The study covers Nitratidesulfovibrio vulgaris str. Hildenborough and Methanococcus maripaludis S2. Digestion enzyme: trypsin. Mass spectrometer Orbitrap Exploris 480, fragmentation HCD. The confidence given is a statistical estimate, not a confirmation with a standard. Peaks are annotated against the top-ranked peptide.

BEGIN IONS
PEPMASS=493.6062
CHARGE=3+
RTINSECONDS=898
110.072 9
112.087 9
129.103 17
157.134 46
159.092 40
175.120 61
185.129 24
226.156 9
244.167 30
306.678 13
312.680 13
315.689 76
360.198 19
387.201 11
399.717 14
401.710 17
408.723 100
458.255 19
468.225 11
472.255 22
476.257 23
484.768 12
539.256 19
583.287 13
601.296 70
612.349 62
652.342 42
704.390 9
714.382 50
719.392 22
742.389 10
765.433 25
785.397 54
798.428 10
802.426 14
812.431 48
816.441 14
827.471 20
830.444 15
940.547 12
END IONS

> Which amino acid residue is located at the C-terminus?
Lysine (K)

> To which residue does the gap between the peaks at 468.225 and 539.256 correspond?
The peaks are 71.031 apart, matching alanine (A) with residue mass 71.037.

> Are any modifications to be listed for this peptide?
The answer is no.

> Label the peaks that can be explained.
{"y2 +PK": 244.17, "y4 +NN": 472.26, "y5 +E": 601.30, "y6 +I": 714.38, "y7 +L": 827.47, "y8 +L": 940.55, "y13 2+": 704.39, "b5": 468.23, "b6 +A": 539.26, "b7 +L": 652.34, "b8 +L": 765.43, "y1-H2O": 129.10, "y2-H2O": 226.16, "y5-H2O": 583.29, "immonium H": 110.07}

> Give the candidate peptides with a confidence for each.
AGTTHALLIENNPK (firm, 99%)